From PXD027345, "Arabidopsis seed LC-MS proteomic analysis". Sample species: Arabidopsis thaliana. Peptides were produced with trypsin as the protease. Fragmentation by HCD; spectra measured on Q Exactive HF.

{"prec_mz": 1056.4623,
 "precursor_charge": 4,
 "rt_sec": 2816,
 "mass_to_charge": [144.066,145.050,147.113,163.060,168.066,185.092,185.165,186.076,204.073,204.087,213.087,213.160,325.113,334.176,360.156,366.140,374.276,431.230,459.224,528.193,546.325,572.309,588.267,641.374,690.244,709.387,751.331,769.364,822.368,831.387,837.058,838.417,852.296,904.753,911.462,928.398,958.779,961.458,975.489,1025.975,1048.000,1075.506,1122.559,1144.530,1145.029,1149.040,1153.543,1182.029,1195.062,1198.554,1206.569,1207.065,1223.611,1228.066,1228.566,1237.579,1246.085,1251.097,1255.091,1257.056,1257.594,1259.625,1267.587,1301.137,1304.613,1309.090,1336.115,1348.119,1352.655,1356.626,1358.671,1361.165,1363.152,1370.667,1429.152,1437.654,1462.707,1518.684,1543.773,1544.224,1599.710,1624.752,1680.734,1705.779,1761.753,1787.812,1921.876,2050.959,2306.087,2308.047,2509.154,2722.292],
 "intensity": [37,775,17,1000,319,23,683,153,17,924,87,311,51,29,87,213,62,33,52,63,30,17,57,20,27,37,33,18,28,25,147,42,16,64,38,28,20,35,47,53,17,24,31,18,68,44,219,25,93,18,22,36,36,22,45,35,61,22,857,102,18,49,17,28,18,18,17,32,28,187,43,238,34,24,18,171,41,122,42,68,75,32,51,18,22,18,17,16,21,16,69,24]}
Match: IVPDFVEYAN(+1702.58)FTFHEYGDKVK selected as M+2
Certainty: 90%
Modifications: an N-glycan of composition HexNAc2Hex8 on N10
Molecular formula: C184H274N28O84
Monoisotopic mass: 4219.8030 Da
Matched intensity: 45%
Precursor neutral mass: 4221.820 Da (M+2 peak)
Ion assignments: [(147.113, "y1"), (374.276, "y3"), (546.325, "y5"), (709.387, "y6"), (975.489, "y8"), (1122.559, "y9"), (1223.611, "y10"), (1370.667, "y11"), (2306.087, "y19"), (1153.543, "y19(2+)"), (769.364, "y19(3+)"), (213.160, "b2"), (572.309, "b5"), (1206.569, "y10-NH3"), (1352.655, "y11-H2O"), (1144.530, "y19-H2O(2+)"), (1145.029, "y19-NH3(2+)"), (185.165, "a2"), (144.066, "ox HexNAc fragment"), (168.066, "ox HexNAc-2H2O"), (186.076, "ox HexNAc-H2O"), (204.087, "ox HexNAc"), (366.140, "ox HexHexNAc"), (528.193, "ox Hex2HexNAc"), (1259.625, "Y0(2+)"), (1361.165, "Y1(2+)"), (1462.707, "Y2(2+)"), (1624.752, "Y4(2+)"), (1705.779, "Y5(2+)"), (185.092, "internal PD-CO"), (213.087, "internal PD"), (360.156, "internal PDF"), (459.224, "internal VPDF"), (588.267, "internal PDFVE"), (751.331, "internal PDFVEY")]